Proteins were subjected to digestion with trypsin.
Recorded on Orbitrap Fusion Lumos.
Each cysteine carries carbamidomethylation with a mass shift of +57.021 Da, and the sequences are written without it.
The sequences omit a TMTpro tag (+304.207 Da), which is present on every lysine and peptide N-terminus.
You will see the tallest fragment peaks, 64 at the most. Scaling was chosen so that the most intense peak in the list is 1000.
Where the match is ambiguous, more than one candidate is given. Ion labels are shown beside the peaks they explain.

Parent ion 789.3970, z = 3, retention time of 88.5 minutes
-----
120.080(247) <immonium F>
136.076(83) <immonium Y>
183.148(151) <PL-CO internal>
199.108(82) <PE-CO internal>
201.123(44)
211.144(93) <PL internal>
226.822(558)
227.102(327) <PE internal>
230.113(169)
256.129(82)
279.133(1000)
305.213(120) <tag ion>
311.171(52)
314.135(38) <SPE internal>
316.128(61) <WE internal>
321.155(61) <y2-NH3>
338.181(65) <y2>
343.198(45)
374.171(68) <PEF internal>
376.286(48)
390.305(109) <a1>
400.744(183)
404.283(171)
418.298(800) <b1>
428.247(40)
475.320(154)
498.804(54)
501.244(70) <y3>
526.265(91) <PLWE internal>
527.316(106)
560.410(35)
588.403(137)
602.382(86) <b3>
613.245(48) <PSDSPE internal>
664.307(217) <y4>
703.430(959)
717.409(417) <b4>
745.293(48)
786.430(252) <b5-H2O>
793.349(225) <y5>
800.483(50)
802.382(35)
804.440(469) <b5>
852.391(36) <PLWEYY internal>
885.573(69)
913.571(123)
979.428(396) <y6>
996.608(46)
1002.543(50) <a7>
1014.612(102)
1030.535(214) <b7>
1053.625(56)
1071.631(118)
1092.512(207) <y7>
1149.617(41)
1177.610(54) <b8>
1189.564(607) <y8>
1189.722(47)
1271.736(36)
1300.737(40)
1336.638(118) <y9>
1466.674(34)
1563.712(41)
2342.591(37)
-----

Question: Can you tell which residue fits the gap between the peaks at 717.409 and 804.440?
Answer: Between the peaks lies a gap of 87.031, matching serine (S), for which the residue mass is 87.032.

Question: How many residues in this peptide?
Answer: 16 residues in total.

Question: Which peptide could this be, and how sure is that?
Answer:
1) LPSDSPEFPLWEYYYR (99%)

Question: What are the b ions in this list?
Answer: b1, b3, b4, b5, b7 and b8.

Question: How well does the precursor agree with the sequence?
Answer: m/z calculated: 789.3937. Resulting error: +4.2 ppm.